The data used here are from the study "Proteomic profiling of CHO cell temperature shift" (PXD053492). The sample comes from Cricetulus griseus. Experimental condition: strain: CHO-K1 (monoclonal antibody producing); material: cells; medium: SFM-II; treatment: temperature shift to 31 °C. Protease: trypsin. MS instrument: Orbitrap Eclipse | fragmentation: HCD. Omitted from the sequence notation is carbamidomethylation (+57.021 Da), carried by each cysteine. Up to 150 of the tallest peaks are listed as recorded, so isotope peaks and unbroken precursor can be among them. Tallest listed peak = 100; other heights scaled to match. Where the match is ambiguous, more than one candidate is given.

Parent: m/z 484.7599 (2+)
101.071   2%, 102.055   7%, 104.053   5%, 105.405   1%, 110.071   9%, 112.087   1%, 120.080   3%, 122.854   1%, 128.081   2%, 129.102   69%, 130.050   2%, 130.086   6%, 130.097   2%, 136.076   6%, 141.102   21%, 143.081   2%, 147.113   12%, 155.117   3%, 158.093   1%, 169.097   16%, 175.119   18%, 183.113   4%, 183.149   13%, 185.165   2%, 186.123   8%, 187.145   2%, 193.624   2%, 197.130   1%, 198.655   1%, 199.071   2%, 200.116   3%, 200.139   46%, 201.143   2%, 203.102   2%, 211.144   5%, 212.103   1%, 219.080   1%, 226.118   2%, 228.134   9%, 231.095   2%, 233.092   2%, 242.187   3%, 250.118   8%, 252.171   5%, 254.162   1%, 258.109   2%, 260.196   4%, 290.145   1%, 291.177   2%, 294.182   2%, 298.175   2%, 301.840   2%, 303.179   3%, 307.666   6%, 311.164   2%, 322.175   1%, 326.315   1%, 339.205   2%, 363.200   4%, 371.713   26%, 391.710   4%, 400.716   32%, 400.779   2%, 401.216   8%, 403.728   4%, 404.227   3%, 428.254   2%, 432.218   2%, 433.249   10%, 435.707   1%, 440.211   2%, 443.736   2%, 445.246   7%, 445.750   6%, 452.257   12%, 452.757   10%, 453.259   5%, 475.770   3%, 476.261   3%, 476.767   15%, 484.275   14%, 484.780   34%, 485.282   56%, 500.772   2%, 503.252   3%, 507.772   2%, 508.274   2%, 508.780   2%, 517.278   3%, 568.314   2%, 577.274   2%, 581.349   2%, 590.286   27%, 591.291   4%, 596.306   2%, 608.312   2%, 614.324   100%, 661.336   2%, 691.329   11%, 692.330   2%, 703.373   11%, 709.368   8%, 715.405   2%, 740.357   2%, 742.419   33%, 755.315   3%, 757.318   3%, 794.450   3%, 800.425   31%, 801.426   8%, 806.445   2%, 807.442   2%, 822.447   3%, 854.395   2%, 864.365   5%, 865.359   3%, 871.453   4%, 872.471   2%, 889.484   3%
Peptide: PAPLSAEQR - 99%
Elemental formula: C41H69N13O14
Matched intensity: 23%
Backbone bonds with an ion: 8 of 8
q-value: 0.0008
Observed mass: 967.505 Da
Order taken from the database: none
Annotated peaks:
y7++ 400.716
y7 800.425
y5 590.286
a2 141.102
y1 175.119
b2 169.097
y6 703.373
y7++ M+1 401.216
y7 M+1 801.426
immonium E 102.055
y8 871.453
y7-H2O++ 391.710
y5 M+1 591.291
y2 303.179
y4 503.252
int PLS 298.175
immonium Q 101.071
y3 432.218
immonium R-NH3 112.087
y1-NH3 158.093